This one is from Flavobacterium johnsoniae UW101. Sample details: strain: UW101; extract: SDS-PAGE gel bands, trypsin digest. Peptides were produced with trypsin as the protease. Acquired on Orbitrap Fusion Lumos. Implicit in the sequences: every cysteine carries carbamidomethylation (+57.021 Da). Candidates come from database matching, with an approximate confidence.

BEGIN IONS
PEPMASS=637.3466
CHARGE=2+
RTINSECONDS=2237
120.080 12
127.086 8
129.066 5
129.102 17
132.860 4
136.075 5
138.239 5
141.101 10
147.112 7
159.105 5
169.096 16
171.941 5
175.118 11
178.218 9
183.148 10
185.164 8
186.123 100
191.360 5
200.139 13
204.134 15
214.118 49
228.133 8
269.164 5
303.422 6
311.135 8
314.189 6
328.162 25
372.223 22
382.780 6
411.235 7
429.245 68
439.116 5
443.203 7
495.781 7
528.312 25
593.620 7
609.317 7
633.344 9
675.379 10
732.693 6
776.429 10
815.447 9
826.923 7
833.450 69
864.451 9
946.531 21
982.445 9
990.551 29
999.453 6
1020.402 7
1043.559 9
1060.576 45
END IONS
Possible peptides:
1. NVNLGTFVGPAGK (0.99)
Mods: none | Monoisotopic mass: 1272.6826 Da | Precursor error: -3.1 ppm | Explained intensity: 71% | Bond coverage: 10 of 12 | Species: Flavobacterium johnsoniae | Order not shown by the fragments: N1-V2, P10-A11
Peak assignments: y1+ at 147.112 | y2+ at 204.134 | y4+ at 372.223 | y5+ at 429.245 | y6+ at 528.312 | y7+ at 675.379 | y8+ at 776.429 | y9+ at 833.450 | y10+ at 946.531 | y11+ at 1060.576 | b2+ at 214.118 | b3+ at 328.162 | y1-H2O+ at 129.102 | y11-NH3+ at 1043.559 | b3-NH3+ at 311.135 | a2+ at 186.123 | int AG at 129.066 | int PA-CO at 141.101 | int PA at 169.096 | int NL-CO at 200.139 | int NL at 228.133 | immonium F at 120.080